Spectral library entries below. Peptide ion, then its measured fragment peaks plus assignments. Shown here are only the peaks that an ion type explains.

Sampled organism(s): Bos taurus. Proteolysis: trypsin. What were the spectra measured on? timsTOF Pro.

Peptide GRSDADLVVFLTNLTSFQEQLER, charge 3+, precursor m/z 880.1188
417.245 7 y3
545.306 10 y4
587.317 19 b11(2+)
637.838 11 b12(2+)
674.346 19 y5
682.846 8 y11(2+)
694.867 7 b13(2+)
715.336 7 b7
874.111 19 p-H2O(3+)
910.467 8 b17-NH3(2+)
913.481 14 b9
949.477 13 y7
1036.503 29 y8
1060.541 20 b10
1119.539 8 y9-H2O
1137.553 22 y9
1250.629 9 y10
1370.710 22 b13-H2O
1465.728 14 y12
1501.797 62 b14
1578.808 7 y13
1585.835 12 b15-NH3
1602.846 48 b15
1671.875 21 b16-H2O
1689.886 17 b16
1818.927 11 b17-H2O
1824.936 13 y15
2094.052 20 b19
2464.236 10 b22
2638.346 100 p
ID confidence: almost certain

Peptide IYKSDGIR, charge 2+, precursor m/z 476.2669
249.163 8 a2
277.160 3 b2
329.679 3 y6-NH3(2+)
345.229 11 y3
460.254 1 y4
529.271 3 y5-H2O
547.283 56 y5
607.312 2 b5
658.354 1 y6-NH3
664.327 1 b6
675.379 100 y6
838.440 63 y7
951.526 65 p
ID confidence: almost certain

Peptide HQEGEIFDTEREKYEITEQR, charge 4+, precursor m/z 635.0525
533.266 65 y4
581.232 57 b5
646.362 21 y5
652.993 28 y15(3+)
694.322 21 b6
745.679 34 b18(3+)
775.389 36 y6
800.720 31 y19(3+)
921.444 47 y7-NH3
1599.747 65 b13
1696.828 27 y13
1843.875 53 y14
1891.849 100 b15
2235.016 43 b18
2272.080 39 y18
ID confidence: almost certain

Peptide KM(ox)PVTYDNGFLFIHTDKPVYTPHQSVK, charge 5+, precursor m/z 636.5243
472.262 18 b4
555.292 21 b5-H2O
573.305 28 b5
695.383 22 y6
796.426 15 y7
851.397 11 b7
1022.453 16 b9
1155.615 17 y10
1636.845 93 y14
1749.921 26 y15
1896.994 56 y16
2010.084 100 y17
2157.135 34 y18
2214.163 46 y19
2310.208 16 y20-H2O
2328.198 29 y20
2443.232 38 y21
2588.271 20 y22-H2O
2606.310 12 y22
ID confidence: almost certain